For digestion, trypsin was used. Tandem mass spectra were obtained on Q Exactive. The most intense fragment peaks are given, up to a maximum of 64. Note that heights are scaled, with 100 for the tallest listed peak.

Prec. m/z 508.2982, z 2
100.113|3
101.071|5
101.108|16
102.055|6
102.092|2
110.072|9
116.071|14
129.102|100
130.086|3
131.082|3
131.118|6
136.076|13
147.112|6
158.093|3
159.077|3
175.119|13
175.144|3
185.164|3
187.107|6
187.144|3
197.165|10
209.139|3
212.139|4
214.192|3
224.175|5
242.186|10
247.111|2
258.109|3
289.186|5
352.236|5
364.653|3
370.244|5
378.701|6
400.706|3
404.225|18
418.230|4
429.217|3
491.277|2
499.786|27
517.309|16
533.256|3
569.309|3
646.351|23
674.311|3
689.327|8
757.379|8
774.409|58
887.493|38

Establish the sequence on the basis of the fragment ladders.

Precursor m/z 508.2982 at 2+ works out to 1014.582 Da neutral mass.

y-ion series, C-terminus onward, starting at 19.018 (water plus a proton):
y1 175.119: +156.101 = R
y 404.225: +229.106 = a gap that fits Q + T (order open)
y 517.309: +113.084 = L/I
y 646.351: +129.042 = E
y 774.409: +128.058 = Q
y 887.493: +113.084 = L/I
The last y ion falls 128.10 short of MH+, which corresponds to K

b-ion ladder, read starting at the N-terminus, from a single proton (1.007):
b2 242.186: +241.179 = a gap that fits K + L/I (order open)
b3 370.244: +128.058 = Q

Result: KLQEL[229.106]R, incomplete where a mass is shown. Read L as L or I.

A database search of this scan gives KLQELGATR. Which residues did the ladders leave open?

229.106 Da is GAT, whose residues add up to 229.106.
Total: 1014.582 Da calculated, 1014.582 Da from the precursor.

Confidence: confident
Peak assignments:
101.071: immonium Q
101.108: a1
102.055: immonium E
158.093: y1-NH3
175.119: y1
214.192: a2
224.175: b2-H2O
242.186: b2
258.109: internal-QE
352.236: b3-H2O
370.244: b3
378.701: y7-H2O²⁺
404.225: y4
499.786: p-NH3²⁺
517.309: y5
646.351: y6
757.379: y7-NH3
774.409: y7
887.493: y8